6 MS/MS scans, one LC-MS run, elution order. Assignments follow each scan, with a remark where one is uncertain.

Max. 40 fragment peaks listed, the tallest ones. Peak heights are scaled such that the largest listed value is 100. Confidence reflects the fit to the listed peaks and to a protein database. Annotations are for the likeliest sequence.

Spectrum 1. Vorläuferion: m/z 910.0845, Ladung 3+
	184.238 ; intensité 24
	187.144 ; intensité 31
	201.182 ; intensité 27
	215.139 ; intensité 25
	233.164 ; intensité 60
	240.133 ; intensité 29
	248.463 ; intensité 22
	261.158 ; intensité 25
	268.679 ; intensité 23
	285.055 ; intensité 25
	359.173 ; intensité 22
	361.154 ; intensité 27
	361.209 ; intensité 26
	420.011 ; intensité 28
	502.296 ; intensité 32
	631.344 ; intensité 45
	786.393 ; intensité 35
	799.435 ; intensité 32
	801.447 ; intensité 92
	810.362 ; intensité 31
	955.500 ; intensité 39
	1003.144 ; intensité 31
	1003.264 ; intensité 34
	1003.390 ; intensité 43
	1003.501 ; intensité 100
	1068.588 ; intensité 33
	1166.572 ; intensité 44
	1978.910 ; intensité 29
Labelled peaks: y4 (502.30), y5 (631.34), y7 (801.45), y9 (1003.50), y10 (1166.57), b2 (261.16), a2 (233.16)
Call: FIYASSAATFGDGSEGYSDGIEVLDR with an M+1 precursor
Reliability: low, 60%
Other contenders: another sequence or form (low, 40%)

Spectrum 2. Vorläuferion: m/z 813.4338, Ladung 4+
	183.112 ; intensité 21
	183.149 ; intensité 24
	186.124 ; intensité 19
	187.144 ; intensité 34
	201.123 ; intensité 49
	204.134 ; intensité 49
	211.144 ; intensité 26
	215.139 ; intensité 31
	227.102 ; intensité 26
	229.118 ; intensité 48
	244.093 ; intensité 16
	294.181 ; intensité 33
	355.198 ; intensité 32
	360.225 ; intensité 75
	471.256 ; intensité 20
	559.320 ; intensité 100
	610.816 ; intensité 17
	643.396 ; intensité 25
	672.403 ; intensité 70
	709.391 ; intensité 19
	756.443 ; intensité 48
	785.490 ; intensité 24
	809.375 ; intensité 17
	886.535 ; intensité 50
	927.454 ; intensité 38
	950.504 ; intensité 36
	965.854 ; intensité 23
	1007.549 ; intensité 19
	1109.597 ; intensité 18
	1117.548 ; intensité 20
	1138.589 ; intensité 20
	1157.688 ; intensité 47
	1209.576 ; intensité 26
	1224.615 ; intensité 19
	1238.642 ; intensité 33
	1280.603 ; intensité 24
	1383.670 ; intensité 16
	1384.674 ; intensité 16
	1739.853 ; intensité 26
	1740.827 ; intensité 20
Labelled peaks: y2 (204.13), y4 (360.23), y6 (559.32), y7 (672.40), y8 (785.49), y9 (886.54), y12 (1157.69), y13²⁺ (643.40), y15²⁺ (756.44), y19²⁺ (950.50), b2 (229.12), b8 (927.45), b11 (1238.64), b16 (1739.85), y2-H2O (186.12), y5-NH3 (471.26), b11-H2O²⁺ (610.82), b21-H2O²⁺ (1117.55), b23-H2O²⁺ (1224.62), a2 (201.12), int. IP-CO (183.15), int. LT-CO (187.14), int. IP (211.14), int. LT (215.14), int. PE (227.10), int. DQ (244.09), int. PEK (355.20)
Call: IDQN(+0.98)GERIPLTIADSDPEKGTITIIAQGVGK
Reliability: medium, 80%
Other contenders: IDQ(+0.98)NGERIPLTIADSDPEKGTITIIAQGVGK (very low, 5%); another sequence or form (very low, 15%)
These differ only in where the modification sits.

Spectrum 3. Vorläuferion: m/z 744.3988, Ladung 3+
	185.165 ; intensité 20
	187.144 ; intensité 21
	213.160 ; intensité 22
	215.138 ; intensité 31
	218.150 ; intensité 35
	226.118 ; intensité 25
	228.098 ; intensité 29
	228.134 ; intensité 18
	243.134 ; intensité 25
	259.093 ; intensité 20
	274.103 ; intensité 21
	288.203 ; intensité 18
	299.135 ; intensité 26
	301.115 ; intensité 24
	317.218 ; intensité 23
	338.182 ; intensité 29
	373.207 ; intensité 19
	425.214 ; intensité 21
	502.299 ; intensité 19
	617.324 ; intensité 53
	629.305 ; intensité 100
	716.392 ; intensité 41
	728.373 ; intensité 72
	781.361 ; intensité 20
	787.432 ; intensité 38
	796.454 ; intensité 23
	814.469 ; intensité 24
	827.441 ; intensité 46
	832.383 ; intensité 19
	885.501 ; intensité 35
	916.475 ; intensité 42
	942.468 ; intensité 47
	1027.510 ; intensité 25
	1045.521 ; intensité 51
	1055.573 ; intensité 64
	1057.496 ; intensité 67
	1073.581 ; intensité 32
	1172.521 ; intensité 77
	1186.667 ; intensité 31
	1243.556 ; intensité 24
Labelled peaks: y2 (218.15), y3 (317.22), y5 (502.30), y6 (617.32), y7 (716.39), y8 (787.43), y9 (916.48), y10 (1045.52), b8 (814.47), b9 (885.50), b11 (1073.58), b12 (1186.67), y10-H2O (1027.51), b8-H2O (796.45), b11-H2O (1055.57), int. N(+0.98)NA (301.12), int. ATSI (373.21)
Call: KLEIVGSSATSIEEAVN(+0.98)NAVAK
Reliability: fairly high, 95%

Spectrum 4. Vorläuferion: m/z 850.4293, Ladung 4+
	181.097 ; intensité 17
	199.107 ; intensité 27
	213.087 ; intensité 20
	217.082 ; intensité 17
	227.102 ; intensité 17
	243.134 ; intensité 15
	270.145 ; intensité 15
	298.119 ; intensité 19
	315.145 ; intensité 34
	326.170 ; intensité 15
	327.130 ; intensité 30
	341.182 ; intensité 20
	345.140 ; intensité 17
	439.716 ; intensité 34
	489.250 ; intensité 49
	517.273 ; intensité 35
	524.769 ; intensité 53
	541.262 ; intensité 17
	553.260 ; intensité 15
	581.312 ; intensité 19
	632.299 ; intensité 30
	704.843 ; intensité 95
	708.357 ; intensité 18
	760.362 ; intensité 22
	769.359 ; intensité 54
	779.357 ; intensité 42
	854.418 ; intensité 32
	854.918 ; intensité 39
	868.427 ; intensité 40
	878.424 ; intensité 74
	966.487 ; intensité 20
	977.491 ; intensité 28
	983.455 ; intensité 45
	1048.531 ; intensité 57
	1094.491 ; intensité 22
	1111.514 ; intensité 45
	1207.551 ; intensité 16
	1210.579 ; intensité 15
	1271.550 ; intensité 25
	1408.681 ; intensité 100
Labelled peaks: y4 (517.27), y5 (632.30), y6 (769.36), y7 (868.43), y8 (983.46), y9 (1111.51), y10 (1210.58), y12 (1408.68), y12²⁺ (704.84), y15²⁺ (854.42), b2 (199.11), b3 (270.15), b4 (341.18), b6 (553.26), b8 (779.36), b9 (878.42), b10 (977.49), b11 (1048.53), y9-NH3 (1094.49), y13-H2O²⁺ (760.36), b2-H2O (181.10), int. PD (213.09), int. SE (217.08), int. PE (227.10), int. LE (243.13), int. PEV (326.17), int. SEQ-H2O (327.13), int. SEQ (345.14), int. PTVQD (541.26), y15²⁺ M+1 (854.92)
Call: TPAAPDPEVVALASEQLGLEPTVQDVHDINDR with an M+2 precursor
Reliability: medium, 80%
Other contenders: PTAAPDPEVVALASEQLGLEPTVQDVHDINDR with an M+2 precursor (very low, 15%)
Two adjacent residues could be the other way round.

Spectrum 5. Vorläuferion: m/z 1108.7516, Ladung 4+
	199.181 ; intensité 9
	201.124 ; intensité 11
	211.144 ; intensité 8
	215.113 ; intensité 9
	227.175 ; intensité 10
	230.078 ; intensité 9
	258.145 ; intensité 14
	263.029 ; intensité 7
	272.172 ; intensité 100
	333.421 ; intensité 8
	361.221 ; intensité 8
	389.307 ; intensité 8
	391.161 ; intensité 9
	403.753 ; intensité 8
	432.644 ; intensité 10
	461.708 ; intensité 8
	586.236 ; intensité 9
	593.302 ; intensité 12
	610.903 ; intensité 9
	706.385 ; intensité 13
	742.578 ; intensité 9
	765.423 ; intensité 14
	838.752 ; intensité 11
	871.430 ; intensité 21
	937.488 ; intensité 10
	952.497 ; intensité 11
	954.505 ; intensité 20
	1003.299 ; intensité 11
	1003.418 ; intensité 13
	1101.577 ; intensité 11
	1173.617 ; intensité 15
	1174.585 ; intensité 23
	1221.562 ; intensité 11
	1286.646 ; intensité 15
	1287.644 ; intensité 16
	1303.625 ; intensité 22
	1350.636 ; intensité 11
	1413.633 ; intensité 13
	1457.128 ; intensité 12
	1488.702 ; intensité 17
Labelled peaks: y11 (1413.63), b2 (227.18), b5 (593.30), b6 (706.39), b8 (954.51), b9 (1101.58), b11 (1286.65), b8-NH3 (937.49), a2 (199.18), int. PTEEE (586.24), b11 M+1 (1287.64)
Call: IINDHITFFANFSPTEEEFSEEEYKQLDDEFESM(+15.99)RK with an M+1 precursor
Reliability: very low, 35%
Other contenders: IINDHITFFAN(+0.98)FSPTEEEFSEEEYKQLDDEFESM(+15.99)RK (very low, 20%); another sequence or form (low, 45%)
The 1 Da shift has two readings: isotope or deamidation.

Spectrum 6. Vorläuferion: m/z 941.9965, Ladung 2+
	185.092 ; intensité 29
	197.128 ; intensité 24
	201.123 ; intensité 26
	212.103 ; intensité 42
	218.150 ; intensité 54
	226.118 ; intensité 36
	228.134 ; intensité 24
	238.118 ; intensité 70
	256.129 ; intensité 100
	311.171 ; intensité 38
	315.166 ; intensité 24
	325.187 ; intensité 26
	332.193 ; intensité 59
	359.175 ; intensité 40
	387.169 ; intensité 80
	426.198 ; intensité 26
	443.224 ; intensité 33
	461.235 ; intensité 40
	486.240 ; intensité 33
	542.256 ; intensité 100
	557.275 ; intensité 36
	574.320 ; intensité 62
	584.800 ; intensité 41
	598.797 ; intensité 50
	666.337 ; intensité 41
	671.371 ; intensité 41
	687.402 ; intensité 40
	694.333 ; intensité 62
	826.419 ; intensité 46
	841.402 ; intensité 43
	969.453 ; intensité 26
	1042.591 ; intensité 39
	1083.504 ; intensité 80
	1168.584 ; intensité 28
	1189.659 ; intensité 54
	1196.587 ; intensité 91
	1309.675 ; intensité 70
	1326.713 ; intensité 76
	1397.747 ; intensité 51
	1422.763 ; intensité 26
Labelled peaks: y2 (218.15), y3 (332.19), y4 (461.24), y5 (574.32), y6 (687.40), y9 (1042.59), y10 (1189.66), y11 (1326.71), y12 (1397.75), b2 (185.09), b3 (256.13), b4 (387.17), b5 (486.24), b6 (557.28), b7 (694.33), b8 (841.40), b9 (969.45), b10 (1083.50), b10²⁺ (542.26), b11 (1196.59), b11²⁺ (598.80), b12 (1309.68), b13 (1422.76), y2-NH3 (201.12), y3-NH3 (315.17), y4-H2O (443.22), b3-H2O (238.12), a3 (228.13), a4 (359.18), a7 (666.34)
Call: PSAMVAHFQNILLENAK
Reliability: high, 99%

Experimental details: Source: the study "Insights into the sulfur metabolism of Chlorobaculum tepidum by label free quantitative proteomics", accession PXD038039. The sample was obtained from Chlorobaculum tepidum TLS. The sample: material: whole cell lysate; time: 20 hours post incubation. Protein cleavage by trypsin. Fragmentation | HCD.